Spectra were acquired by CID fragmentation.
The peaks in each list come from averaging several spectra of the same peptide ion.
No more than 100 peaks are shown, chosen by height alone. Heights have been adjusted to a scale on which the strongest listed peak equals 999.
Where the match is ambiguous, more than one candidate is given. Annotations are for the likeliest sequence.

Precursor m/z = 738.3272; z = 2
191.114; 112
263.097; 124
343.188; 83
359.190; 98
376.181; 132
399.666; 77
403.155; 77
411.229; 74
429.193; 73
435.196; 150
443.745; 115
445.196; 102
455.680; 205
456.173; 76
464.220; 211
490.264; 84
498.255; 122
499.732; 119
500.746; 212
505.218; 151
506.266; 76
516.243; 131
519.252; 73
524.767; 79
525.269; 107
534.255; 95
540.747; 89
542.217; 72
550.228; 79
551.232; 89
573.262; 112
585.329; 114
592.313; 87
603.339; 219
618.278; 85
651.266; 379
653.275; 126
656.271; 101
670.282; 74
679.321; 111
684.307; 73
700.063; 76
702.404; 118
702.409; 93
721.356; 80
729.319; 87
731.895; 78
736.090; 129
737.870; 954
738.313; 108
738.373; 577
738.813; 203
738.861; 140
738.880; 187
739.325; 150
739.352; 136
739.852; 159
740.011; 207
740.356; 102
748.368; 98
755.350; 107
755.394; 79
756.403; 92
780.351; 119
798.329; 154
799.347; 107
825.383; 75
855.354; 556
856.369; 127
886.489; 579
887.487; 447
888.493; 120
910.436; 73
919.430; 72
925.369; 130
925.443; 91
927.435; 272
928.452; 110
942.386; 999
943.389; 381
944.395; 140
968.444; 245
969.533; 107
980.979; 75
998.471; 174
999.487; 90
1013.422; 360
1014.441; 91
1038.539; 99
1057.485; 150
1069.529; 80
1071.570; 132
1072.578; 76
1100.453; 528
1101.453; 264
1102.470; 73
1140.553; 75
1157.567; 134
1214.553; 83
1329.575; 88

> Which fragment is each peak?
y8 (942.386), y7 (855.354), y10 (1100.453), y8 13C (943.389), y5 (651.266), y9 (1013.422), y10 13C (1101.453), y6 (798.329), y3 (435.196), y8 13C2 (944.395), b3 (376.181), b5-H2O (516.243), y8-NH3 (925.369), y7 13C (856.369), b2 (263.097), precursor^2 (738.313), b4-H2O (445.196), y12-NH3^2 (656.271), int LSAS (359.190), b5 (534.255), y9 13C (1014.441), precursor-H2O^2 (729.319), y4 (550.228), y6^2 (399.666), b8 (825.383), y10 13C2 (1102.470), y10-NH3^2 (542.217)

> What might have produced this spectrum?
FDLSASGFTDC[+57.0215]QK
Probability: 0.99

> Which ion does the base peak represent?
m/z 942.386 is y8: the last 8 residues (SGFTDCQK), charge 1+.

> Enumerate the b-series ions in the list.
b2, b3, b5 and b8.

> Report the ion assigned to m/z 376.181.
m/z 376.181, ion b3, the first 3 residues (FDL), charge 1+.

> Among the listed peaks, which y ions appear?
y3, y4, y5, y6, y7, y8, y9 and y10.